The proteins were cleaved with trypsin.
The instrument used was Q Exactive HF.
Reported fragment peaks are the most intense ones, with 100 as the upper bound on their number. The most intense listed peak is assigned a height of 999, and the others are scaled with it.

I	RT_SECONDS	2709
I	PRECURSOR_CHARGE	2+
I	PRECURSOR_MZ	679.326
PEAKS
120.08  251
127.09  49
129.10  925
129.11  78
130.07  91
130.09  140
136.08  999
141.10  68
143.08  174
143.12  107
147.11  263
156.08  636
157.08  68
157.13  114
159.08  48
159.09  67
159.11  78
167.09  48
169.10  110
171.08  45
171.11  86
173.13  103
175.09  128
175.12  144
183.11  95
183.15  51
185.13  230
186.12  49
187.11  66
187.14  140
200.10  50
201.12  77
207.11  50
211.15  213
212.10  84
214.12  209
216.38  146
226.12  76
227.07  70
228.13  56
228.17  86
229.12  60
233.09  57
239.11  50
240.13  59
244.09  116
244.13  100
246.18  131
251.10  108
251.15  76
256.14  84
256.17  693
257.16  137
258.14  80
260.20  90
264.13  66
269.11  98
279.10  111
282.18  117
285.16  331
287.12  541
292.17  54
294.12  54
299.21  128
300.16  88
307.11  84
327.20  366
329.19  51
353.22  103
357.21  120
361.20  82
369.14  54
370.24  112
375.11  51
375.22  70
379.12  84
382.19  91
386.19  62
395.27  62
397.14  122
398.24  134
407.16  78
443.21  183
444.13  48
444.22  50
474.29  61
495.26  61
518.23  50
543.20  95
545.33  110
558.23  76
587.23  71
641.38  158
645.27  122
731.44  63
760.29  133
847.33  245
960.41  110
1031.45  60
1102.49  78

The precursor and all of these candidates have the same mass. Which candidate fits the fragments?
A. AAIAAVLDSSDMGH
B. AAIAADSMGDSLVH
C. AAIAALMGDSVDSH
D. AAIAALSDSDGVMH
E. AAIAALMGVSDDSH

The answer is D, AAIAALSDSDGVMH. The matched b and y ions number 8 for A, 8 for B, 9 for C, 15 for D and 9 for E.

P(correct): 0.99
Peak labels: 143.08: b2 | 156.08: y1 | 228.17: a3 | 256.17: b3 | 269.11: y2-H2O | 287.12: y2 | 299.21: a4 | 327.20: b4 | 370.24: a5 | 375.11: internal DSDG | 386.19: y3 | 398.24: b5 | 443.21: y4 | 558.23: y5 | 645.27: y6 | 760.29: y7 | 847.33: y8 | 960.41: y9 | 1031.45: y10 | 1102.49: y11